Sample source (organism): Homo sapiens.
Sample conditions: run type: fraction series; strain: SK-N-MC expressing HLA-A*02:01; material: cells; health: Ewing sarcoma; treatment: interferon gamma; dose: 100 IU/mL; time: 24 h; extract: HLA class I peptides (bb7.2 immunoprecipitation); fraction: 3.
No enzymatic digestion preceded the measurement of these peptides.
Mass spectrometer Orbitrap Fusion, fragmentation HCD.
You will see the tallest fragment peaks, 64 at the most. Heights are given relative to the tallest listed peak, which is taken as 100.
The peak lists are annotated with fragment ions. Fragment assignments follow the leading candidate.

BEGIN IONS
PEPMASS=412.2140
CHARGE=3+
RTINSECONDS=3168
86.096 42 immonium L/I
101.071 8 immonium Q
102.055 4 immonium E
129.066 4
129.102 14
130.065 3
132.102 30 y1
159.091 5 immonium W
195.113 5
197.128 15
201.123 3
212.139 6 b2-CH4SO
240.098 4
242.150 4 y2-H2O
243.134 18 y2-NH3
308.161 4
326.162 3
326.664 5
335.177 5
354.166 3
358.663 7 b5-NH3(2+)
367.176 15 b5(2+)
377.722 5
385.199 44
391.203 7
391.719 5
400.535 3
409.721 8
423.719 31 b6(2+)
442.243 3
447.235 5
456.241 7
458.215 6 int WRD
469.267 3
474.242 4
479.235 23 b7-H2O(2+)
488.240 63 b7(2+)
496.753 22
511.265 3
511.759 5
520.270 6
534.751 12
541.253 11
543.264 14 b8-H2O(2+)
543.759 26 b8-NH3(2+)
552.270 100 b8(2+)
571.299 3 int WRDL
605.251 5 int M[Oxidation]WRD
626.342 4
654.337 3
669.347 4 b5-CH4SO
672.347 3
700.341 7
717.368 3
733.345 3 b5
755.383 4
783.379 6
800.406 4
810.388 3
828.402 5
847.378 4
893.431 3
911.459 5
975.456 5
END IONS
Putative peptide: KM[Oxidation]WRDLEQL (confidence 99%)
Chemical formula: C54H87N15O16S